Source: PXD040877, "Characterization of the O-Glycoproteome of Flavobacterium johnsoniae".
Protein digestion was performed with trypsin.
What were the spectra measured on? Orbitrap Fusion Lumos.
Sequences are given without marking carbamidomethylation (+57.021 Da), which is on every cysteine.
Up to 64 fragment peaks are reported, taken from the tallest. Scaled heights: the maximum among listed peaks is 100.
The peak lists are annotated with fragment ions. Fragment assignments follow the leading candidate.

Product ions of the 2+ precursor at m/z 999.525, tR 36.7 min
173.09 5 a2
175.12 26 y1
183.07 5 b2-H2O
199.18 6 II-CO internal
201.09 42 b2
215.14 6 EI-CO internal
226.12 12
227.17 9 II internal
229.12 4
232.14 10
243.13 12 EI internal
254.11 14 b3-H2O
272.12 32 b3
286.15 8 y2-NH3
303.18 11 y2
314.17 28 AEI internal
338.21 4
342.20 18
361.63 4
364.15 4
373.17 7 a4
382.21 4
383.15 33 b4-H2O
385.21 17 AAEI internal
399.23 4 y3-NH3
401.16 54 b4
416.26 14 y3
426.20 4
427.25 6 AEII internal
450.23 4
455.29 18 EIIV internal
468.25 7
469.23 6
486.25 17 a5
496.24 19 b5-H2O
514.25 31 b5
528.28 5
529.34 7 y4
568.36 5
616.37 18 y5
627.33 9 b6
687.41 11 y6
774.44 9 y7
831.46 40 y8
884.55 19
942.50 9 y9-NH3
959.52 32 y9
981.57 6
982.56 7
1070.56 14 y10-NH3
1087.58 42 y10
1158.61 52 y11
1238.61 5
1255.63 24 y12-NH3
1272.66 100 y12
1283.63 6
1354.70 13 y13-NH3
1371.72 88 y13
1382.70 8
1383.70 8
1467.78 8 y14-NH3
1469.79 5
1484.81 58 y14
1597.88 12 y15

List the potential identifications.
#1 EAAEIIVNAQQGSASLLQR: 0.99

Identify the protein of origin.
Cell divisionFtsK/SpoIIIE (Fjoh_2112, A5FI23), residues 748 to 766.